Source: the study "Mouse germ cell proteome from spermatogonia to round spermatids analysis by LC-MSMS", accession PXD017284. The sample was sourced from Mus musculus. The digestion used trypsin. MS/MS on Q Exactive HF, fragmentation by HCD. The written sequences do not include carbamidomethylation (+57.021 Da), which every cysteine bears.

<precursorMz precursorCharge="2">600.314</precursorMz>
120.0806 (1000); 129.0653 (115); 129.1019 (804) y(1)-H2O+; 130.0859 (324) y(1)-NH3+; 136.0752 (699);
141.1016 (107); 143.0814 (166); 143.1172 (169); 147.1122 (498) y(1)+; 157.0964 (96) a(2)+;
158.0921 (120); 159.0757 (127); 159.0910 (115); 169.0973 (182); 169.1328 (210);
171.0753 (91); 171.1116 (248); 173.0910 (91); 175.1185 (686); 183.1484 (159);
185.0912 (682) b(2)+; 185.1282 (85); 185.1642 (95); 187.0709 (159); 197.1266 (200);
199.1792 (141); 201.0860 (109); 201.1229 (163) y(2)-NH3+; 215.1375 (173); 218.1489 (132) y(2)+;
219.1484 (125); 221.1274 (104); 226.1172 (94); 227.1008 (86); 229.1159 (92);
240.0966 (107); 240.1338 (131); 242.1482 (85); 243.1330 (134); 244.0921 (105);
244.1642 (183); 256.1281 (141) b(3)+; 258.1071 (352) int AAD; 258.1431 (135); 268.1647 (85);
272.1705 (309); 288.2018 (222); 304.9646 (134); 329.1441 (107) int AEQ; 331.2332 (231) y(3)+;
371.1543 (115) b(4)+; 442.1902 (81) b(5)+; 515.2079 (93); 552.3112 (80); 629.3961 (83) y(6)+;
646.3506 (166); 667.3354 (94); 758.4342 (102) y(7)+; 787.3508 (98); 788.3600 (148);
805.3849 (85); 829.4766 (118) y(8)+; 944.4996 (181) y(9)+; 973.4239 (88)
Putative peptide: [+42.0106]-AAADAEQAVLAK, very high
Molecular formula: C51H86N14O19
Calculated mass: 1198.6194 Da
Protein: Histone-lysine N-methyltransferase EHMT1 (Ehmt1, Q5DW34)
Position in protein: 2-13
Organism: Mus musculus
Order taken from the database: A1-A2, Q7-V9